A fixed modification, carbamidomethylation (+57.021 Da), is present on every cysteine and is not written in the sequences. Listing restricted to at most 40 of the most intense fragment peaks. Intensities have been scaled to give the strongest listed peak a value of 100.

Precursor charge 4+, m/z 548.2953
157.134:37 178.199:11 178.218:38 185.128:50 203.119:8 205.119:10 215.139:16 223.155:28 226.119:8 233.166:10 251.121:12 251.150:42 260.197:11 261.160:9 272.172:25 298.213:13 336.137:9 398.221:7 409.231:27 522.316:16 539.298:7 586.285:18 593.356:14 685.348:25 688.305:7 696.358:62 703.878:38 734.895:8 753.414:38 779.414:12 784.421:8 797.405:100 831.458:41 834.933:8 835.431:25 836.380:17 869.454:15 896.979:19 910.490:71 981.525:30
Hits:
1. HLFMGVVSLRSPSGEALHPR, probability 99%
PTMs: none | Formula: C97H156N30O26S | Precursor mass error: -0.3 ppm | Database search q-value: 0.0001 | Observed mass: 2189.152 Da
Labelled peaks:
157.134	internal AL-CO
185.128	internal AL
205.119	y3 2+
223.155	a2
233.166	internal LF-CO
251.150	b2
261.160	internal LF
272.172	y2
336.137	internal FMG
398.221	b3
409.231	y3
522.316	y4
586.285	b5
593.356	y5
685.348	b6
703.878	y13 2+
734.895	b14 2+
753.414	y14 2+
779.414	y7
784.421	b7
831.458	y16 2+
834.933	b16 2+
896.979	y17 2+

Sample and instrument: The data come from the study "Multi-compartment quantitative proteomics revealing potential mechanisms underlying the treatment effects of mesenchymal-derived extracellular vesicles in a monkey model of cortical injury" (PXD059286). The biological source of the sample is Macaca mulatta. Conditions of this sample: material: depleted plasma; health: cortical injury of primary motor cortex; time: 14 days after injury (before second infusion). Cleaved with trypsin. Run on Orbitrap Fusion Lumos, fragmented with HCD.